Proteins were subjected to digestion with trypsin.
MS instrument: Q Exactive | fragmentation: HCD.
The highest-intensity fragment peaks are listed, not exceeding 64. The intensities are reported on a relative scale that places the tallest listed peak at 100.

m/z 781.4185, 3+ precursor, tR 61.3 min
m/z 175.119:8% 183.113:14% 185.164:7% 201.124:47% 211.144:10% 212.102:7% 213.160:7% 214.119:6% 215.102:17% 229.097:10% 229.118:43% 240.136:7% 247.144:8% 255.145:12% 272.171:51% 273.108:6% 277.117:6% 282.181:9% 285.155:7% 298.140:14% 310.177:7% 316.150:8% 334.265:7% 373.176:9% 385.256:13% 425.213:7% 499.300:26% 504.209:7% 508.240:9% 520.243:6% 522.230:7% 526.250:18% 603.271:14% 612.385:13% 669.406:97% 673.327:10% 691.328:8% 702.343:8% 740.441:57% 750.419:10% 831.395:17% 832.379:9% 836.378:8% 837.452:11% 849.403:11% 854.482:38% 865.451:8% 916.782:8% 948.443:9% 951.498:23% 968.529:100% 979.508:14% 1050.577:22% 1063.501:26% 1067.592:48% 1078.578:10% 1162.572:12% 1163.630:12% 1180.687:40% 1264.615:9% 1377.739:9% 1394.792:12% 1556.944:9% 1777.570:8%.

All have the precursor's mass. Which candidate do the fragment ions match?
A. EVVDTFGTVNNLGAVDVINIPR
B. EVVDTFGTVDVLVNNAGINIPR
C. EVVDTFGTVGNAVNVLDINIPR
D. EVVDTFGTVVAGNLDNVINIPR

(B)
How many b and y ions does each candidate match? 9 for A, 17 for B, 9 for C and 9 for D.

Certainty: 0.99
Ion assignments: 175.119 y1+ | 185.164 int VL-CO | 201.124 a2+ | 211.144 int IP | 213.160 int VL | 214.119 int VN | 215.102 int VD | 229.118 b2+ | 255.145 y2-NH3+ | 272.171 y2+ | 285.155 int GIN | 298.140 int VDT-H2O | 310.177 b3-H2O+ | 316.150 int VDT | 373.176 int GTVD | 385.256 y3+ | 499.300 y4+ | 526.250 b5-H2O+ | 612.385 y5+ | 669.406 y6+ | 673.327 b6-H2O+ | 691.328 b6+ | 740.441 y7+ | 831.395 b8-H2O+ | 837.452 y8-NH3+ | 849.403 b8+ | 854.482 y8+ | 951.498 y9-NH3+ | 968.529 y9+ | 1050.577 y10-NH3+ | 1063.501 b10+ | 1067.592 y10+ | 1162.572 b11+ | 1180.687 y11+ | 1377.739 y13-NH3+ | 1394.792 y13+